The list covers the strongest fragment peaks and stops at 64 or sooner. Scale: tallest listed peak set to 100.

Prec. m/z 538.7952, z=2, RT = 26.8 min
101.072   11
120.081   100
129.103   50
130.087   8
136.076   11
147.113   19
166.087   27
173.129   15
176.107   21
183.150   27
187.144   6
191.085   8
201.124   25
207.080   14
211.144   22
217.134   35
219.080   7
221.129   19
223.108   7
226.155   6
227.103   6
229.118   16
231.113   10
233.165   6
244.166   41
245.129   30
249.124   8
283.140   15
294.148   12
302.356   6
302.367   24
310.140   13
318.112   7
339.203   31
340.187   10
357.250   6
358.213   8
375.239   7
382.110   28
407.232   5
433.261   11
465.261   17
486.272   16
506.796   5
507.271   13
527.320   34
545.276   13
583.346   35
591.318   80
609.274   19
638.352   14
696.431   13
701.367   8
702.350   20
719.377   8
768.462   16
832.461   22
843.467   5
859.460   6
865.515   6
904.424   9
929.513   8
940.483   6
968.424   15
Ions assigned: y1 147.113, y2 294.148, y3 407.232, y5 591.318, y6 719.377, y7 832.461, y8 929.513, y8++ 465.261, b2 245.129, b3 358.213, b4 486.272, y1-H2O 129.103, y1-NH3 130.087, y5-CH4SO 527.320, y6-H2O 701.367, y6-NH3 702.350, y7-CH4SO 768.462, y8-CH4SO 865.515, y8-CH4SO++ 433.261, a2 217.134, precursor-CH4SO++ 506.796, int PLQ 339.203, imm. Q 101.072, imm. F 120.081
Best candidate: FPLQPSLM[+15.9949]K
Probability correct: 99%
Lower-ranked matches: none
Molecular formula: C50H81N11O13S | Backbone bonds with an ion: 7 of 8 | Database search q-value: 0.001

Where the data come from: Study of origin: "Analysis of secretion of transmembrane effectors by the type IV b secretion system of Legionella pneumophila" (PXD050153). Origin (species): Legionella pneumophila. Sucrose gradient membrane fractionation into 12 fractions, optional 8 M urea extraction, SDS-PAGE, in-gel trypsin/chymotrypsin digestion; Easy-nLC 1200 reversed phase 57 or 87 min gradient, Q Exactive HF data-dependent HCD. Protease for the digest: trypsin. Precursor fragmentation: HCD.